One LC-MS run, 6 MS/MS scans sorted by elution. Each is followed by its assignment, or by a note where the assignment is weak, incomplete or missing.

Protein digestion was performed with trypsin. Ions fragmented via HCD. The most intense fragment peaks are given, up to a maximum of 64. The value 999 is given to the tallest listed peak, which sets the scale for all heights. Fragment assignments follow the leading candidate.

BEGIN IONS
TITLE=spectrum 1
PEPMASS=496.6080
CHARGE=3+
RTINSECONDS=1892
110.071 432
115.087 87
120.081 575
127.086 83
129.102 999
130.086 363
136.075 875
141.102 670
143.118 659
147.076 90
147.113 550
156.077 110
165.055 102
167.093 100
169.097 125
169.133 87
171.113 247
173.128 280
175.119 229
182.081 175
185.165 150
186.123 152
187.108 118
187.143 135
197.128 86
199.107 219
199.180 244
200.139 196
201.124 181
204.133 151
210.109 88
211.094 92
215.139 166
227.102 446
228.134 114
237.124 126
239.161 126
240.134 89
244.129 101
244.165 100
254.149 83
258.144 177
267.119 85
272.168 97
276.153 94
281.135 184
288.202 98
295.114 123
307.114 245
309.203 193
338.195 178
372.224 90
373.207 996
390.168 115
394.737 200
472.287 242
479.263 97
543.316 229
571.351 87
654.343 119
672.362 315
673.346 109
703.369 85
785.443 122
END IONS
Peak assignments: {"147.11": "y1", "276.15": "y2", "373.21": "y3", "187.11": "y3++", "543.32": "y5", "672.36": "y6", "785.44": "y7", "186.12": "b1", "703.37": "b5", "129.10": "y1-H2O", "130.09": "y1-NH3", "258.14": "y2-H2O", "654.34": "y6-H2O", "390.17": "int PEY", "136.08": "immonium Y"}
What it could be:
* [Carbamidomethyl]-KKPEYLEGLPEK, 70%
* K[Carbamidomethyl]KPEYLEGLPEK, 5%
The peaks do not settle the modification site.
Neutral mass: 1486.802 Da

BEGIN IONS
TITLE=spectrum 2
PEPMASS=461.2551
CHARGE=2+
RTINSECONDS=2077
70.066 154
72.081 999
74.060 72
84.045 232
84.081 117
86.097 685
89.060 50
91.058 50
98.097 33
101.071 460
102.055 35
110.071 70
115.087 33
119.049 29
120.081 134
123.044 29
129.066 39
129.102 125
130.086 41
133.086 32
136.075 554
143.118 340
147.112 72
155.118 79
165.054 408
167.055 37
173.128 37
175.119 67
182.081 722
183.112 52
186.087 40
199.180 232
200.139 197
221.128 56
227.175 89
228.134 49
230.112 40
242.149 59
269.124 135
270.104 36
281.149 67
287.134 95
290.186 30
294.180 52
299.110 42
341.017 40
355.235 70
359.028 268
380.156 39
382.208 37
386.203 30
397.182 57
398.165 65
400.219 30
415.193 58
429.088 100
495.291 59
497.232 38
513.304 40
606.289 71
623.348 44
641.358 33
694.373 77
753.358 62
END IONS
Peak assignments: {"147.11": "y1", "294.18": "y2", "694.37": "y6", "129.07": "b1", "228.13": "b2", "386.20": "b4", "129.10": "y1-H2O", "130.09": "y1-NH3", "497.23": "b5-H2O", "101.07": "a1", "200.14": "a2", "72.08": "immonium V", "84.05": "immonium E-H2O", "84.08": "immonium K-NH3", "86.10": "immonium L/I", "102.06": "immonium E", "120.08": "immonium F"}
What it could be:
* [Carbamidomethyl]-AVASEIFK, 75%
Neutral mass: 920.496 Da

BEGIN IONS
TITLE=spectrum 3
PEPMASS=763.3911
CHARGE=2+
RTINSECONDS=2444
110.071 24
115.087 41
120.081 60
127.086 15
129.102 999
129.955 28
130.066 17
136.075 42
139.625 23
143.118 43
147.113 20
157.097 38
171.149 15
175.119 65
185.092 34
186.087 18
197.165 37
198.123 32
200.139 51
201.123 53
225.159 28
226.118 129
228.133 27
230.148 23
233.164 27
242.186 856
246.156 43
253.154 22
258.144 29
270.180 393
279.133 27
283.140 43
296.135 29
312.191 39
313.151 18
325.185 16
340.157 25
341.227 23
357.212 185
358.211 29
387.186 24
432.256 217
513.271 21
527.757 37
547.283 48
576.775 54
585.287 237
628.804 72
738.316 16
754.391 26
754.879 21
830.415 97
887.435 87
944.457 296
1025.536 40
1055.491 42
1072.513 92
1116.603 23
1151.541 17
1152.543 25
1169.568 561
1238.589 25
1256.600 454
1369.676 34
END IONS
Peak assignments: {"175.12": "y1", "246.16": "y2", "432.26": "y4", "547.28": "y5", "830.42": "y7", "887.44": "y8", "944.46": "y9", "1072.51": "y10", "1169.57": "y11", "585.29": "y11++", "1256.60": "y12", "628.80": "y12++", "1369.68": "y13", "157.10": "b1", "270.18": "b2", "357.21": "b3", "1055.49": "y10-NH3", "527.76": "y10-H2O++", "1152.54": "y11-NH3", "576.78": "y11-NH3++", "1238.59": "y12-H2O", "129.10": "a1", "242.19": "a2", "754.39": "precursor-H2O++", "754.88": "precursor-NH3++", "185.09": "int SP", "186.09": "int QG", "198.12": "int PQ-CO", "201.12": "int LS", "226.12": "int PQ", "258.14": "int SVA", "283.14": "int PQG", "313.15": "int SPQ"}
What it could be:
* [Carbamidomethyl]-VLSPQGGPWDSVAR, 80%
Neutral mass: 1524.768 Da

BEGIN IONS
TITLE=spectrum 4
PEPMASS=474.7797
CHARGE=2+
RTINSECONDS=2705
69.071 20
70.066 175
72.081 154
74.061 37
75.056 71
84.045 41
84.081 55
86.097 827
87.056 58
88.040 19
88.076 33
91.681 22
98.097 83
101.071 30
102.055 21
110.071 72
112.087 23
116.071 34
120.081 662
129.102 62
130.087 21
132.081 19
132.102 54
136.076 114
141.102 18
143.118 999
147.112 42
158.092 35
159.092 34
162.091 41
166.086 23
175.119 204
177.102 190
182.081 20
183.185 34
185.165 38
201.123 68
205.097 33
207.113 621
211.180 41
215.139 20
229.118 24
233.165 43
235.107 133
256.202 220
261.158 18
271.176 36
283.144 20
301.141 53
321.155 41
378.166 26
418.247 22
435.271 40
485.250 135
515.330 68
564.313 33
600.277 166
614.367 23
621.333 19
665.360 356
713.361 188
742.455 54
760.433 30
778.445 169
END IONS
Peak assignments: {"175.12": "y1", "435.27": "y3", "564.31": "y4", "665.36": "y5", "778.45": "y6", "158.09": "y1-NH3", "271.18": "y2-NH3", "418.25": "y3-NH3", "760.43": "y6-H2O", "143.12": "a1", "256.20": "a2", "215.14": "int LT", "233.17": "int FL-CO", "261.16": "int FL", "378.17": "int TEF", "74.06": "immonium T", "84.05": "immonium E-H2O", "86.10": "immonium L/I", "102.06": "immonium E", "112.09": "immonium R-NH3", "120.08": "immonium F"}
What it could be:
* [Carbamidomethyl]-ILTEFLR, 90%
Monoisotopic mass: 947.5440 Da | Share of listed intensity explained: 55% | Neutral mass: 947.545 Da

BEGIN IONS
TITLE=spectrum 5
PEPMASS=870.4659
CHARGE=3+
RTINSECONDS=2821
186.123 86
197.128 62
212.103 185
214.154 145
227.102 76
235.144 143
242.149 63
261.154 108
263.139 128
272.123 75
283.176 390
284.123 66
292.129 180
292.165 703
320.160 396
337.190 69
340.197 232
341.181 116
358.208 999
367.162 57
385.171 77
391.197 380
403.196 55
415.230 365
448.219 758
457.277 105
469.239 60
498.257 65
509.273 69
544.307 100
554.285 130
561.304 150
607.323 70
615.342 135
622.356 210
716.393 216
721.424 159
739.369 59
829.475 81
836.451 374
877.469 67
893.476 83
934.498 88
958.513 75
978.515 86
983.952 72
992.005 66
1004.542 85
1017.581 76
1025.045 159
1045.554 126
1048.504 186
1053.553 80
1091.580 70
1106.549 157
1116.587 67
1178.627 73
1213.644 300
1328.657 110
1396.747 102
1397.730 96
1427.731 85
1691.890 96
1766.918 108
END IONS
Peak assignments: {"261.15": "y2", "358.21": "y3", "457.28": "y4", "544.31": "y5", "615.34": "y6", "716.39": "y7", "829.48": "y8", "958.51": "y9", "1045.55": "y10", "1116.59": "y11", "1213.64": "y12", "607.32": "y12++", "1328.66": "y13", "1427.73": "y14", "1766.92": "y17", "1025.05": "y20++", "320.16": "b2", "448.22": "b3", "561.30": "b4", "1396.75": "b12", "340.20": "y3-H2O", "341.18": "y3-NH3", "292.17": "a2", "186.12": "int GK", "197.13": "int VP", "212.10": "int PN", "214.15": "int QI-CO", "227.10": "int PE", "242.15": "int QI", "283.18": "int PGK", "284.12": "int DPA", "292.13": "int YQ", "385.17": "int PASE", "498.26": "int PASEL", "509.27": "int PGKPE", "554.29": "int PEIVD", "622.36": "int PGKPEI"}
What it could be:
* [Carbamidomethyl]-VYQIPGKPEIVDPASELTASVPNK, 75%
Neutral mass: 2608.376 Da

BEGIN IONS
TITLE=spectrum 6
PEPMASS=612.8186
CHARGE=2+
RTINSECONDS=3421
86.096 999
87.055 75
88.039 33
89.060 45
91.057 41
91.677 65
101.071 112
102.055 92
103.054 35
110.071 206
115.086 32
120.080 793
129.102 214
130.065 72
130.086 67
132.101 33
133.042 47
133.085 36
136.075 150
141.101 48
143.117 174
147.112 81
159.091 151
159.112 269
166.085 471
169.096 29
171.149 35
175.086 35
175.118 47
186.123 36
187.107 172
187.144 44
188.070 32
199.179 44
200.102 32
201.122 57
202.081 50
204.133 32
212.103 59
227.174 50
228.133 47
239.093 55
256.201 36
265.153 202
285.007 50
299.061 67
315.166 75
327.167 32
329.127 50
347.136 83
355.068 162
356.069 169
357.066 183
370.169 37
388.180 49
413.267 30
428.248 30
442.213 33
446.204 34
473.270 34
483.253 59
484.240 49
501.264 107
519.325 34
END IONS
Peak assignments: {"166.09": "y1", "265.15": "y2", "187.11": "b2", "388.18": "b4", "501.26": "b5", "169.10": "b2-H2O", "370.17": "b4-H2O", "483.25": "b5-H2O", "484.24": "b5-NH3", "159.11": "a2", "473.27": "a5", "199.18": "int II-CO", "202.08": "int SN", "227.17": "int II", "228.13": "int NI", "315.17": "int SNI", "329.13": "int C[Carbamidomethyl]SV-H2O", "347.14": "int C[Carbamidomethyl]SV", "428.25": "int SNII", "446.20": "int C[Carbamidomethyl]SVV", "86.10": "immonium L/I", "87.06": "immonium N", "120.08": "immonium F", "133.04": "immonium C(cam)"}
What it could be:
* SVSNIIC[Carbamidomethyl]SVVF, 99%
Monoisotopic mass: 1223.6220 Da | Share of listed intensity explained: 57% | Neutral mass: 1223.623 Da